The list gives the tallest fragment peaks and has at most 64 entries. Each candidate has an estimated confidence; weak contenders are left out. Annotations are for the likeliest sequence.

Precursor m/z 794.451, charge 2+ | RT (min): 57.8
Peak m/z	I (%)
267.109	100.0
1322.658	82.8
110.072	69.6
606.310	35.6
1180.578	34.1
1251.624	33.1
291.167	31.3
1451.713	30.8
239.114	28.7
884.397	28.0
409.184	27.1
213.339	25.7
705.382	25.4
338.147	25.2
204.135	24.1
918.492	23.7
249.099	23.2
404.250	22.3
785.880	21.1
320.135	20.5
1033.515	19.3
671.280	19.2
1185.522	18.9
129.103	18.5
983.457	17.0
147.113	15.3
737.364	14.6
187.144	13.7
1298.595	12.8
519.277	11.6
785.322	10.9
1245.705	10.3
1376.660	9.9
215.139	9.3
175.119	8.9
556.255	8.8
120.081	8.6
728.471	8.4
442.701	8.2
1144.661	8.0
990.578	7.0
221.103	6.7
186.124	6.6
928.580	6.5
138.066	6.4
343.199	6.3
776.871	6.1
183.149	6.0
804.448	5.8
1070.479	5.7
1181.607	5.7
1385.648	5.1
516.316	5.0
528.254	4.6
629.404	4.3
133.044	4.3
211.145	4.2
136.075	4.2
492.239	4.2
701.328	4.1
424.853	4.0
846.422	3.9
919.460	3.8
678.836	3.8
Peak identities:
147.113,y1 +K
516.316,y4 +QIQ
629.404,y5 +L
728.471,y6 +V
928.580,y8 +SI
1144.661,y10 +TD
1245.705,y11 +T
215.139,b2 +TL
343.199,b3 +Q
129.103,y1-H2O
187.144,a2
Match: TLQTTDSIVLQIQK
Certainty: 90%
Lower-ranked matches: none close
Elemental formula: C69H122N18O24
Theoretical neutral mass: 1586.8879 Da
Explained intensity: 10%
Protein's organism: Danio rerio
Stretches of unproven order: T1-L2, T5-D6, S7-I8, Q11-Q13
Probably co-isolated: HEAAFDNVVSDLSGK (2+, m/z 794.88): y2 204.135, b2 267.109, y3 291.167, b3 338.147, y4 404.250, b4 409.184, y5 519.277, b5 556.255, y6 606.310, b6 671.280, y7 705.382, b7 785.322, y8 804.448, b8 884.397, y9 918.492, b9 983.457, y10 1033.515, b11 1185.522, y12 1251.624, y13 1322.658, y14 1451.713

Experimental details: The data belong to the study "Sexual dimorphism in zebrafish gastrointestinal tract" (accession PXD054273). Species: Danio rerio. Conditions of this sample: material: gastrointestinal tract. Proteins were cut into peptides with trypsin. Fragmentation by HCD; spectra measured on Q Exactive HF.